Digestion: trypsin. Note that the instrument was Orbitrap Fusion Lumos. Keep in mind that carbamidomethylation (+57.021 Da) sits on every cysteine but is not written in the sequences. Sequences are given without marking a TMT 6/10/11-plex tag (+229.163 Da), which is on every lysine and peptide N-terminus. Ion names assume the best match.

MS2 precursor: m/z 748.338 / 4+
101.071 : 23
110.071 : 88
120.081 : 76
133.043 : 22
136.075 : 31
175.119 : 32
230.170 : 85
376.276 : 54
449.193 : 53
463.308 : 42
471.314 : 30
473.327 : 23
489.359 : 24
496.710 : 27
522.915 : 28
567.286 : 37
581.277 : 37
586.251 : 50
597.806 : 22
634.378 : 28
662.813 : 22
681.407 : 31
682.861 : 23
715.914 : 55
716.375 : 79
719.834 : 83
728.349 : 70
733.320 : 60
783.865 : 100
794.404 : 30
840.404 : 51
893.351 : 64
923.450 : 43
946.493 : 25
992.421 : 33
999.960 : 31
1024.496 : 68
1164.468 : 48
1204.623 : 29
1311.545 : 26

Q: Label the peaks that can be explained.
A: y1 = 175.119, y3 = 449.193, y4 = 586.251, y5 = 733.320, y6 = 893.351, y7 = 992.421, y7 2+ = 496.710, y9 = 1164.468, y10 = 1311.545, b3 = 471.314, b4 = 634.378, b5 = 794.404, b6 = 923.450, b7 = 1024.496, b8 2+ = 581.277, b9 2+ = 662.813, b10 2+ = 719.834, b11 2+ = 783.865, b12 2+ = 840.404, b15 2+ = 999.960, imm. Q = 101.071, imm. H = 110.071, imm. F = 120.081, imm. C(cam) = 133.043, imm. Y = 136.075, whole tag = 230.170

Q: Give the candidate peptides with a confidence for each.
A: {"GLAYCETHYNQLFGDVCFHCNR": "firm"}